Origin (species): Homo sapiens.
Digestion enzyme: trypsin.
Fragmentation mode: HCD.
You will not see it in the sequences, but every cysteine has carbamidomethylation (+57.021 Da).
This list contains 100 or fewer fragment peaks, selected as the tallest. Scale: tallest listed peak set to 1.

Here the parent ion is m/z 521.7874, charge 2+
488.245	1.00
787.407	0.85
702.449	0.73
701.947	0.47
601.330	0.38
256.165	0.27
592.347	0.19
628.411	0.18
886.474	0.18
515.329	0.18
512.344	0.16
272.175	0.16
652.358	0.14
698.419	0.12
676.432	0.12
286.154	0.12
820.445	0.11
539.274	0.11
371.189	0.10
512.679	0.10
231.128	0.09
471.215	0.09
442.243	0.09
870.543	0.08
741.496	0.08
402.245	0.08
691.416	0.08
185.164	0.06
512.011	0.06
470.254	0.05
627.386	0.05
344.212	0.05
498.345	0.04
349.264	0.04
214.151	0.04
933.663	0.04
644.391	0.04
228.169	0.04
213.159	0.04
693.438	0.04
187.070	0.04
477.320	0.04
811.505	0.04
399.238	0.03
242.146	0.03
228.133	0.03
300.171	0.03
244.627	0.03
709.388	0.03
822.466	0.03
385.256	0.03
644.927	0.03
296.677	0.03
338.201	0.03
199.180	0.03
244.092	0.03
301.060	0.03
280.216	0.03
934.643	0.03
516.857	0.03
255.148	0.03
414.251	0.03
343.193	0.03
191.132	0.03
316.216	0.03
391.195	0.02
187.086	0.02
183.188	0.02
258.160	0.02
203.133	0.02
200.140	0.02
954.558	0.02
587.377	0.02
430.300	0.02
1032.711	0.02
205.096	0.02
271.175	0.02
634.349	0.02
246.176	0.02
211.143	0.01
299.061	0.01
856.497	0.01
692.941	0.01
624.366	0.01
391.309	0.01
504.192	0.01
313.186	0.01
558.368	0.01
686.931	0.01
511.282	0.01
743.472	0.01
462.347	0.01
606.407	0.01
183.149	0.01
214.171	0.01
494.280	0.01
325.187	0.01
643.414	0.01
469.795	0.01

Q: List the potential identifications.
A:
- (+43.01)-LVWIPSER (prob. 99%)

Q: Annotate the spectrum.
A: [(488.245, "y4"), (787.407, "y6"), (601.330, "y5"), (256.165, "b2"), (886.474, "y7"), (286.154, "y2-H2O"), (471.215, "y4-NH3"), (442.243, "b3"), (228.169, "a2"), (399.238, "int(VWI)"), (244.627, "y4++"), (414.251, "a3"), (391.195, "y3")]

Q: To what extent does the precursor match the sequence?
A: We calculate m/z 521.7876, so the error is -0.5 ppm.

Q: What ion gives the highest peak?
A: The ion at m/z 488.245 is y4, corresponding to the last 4 residues (PSER), charge 1+.

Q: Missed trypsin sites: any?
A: No, none.